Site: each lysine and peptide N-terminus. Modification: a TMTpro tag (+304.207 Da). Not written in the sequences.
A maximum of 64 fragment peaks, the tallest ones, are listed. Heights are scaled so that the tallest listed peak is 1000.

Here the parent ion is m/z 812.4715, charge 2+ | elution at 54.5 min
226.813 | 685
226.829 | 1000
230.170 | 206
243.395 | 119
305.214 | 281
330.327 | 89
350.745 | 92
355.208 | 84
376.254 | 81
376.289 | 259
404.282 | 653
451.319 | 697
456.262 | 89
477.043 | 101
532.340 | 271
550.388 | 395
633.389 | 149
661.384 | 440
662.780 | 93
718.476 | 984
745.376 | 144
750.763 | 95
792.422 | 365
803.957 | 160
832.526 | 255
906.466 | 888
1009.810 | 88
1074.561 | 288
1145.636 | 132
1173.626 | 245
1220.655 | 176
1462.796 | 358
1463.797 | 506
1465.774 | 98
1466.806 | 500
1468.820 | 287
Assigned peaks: 451.319 y1 +K | 550.388 y2 +V | 718.476 y4 +PA | 832.526 y5 +N | 1220.655 y8 +QEM | 404.282 b1 +V | 532.340 b2 +Q | 661.384 b3 +E | 792.422 b4 +M | 906.466 b5 +N | 1074.561 b7 +PA | 1173.626 b8 +V | 376.289 a1 | 633.389 a3 | 1145.636 a8 | 803.957 precursor-NH3 2+ | 305.214 whole tag
Peptide matches:
1) VQEMNPAVK	99%
Formula: C59[13C]14H124N14[15N]4O20S
Error: -1.6 ppm
Explained intensity: 58%
Backbone bonds with an ion: 7 of 8
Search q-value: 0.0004
Organism: Bdellovibrio bacteriovorus
Order not shown by the fragments: P6-A7

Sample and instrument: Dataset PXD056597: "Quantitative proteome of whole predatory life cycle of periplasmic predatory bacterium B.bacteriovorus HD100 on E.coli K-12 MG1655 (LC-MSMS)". Sample source (organism): Bdellovibrio bacteriovorus HD100. Conditions of this sample: strain: HD100 and K-12 MG1655; material: cell pellet; genotype: wild type; medium: Ca/HEPES buffer. Protease used: trypsin. Mass spectrometer: Orbitrap Fusion Lumos.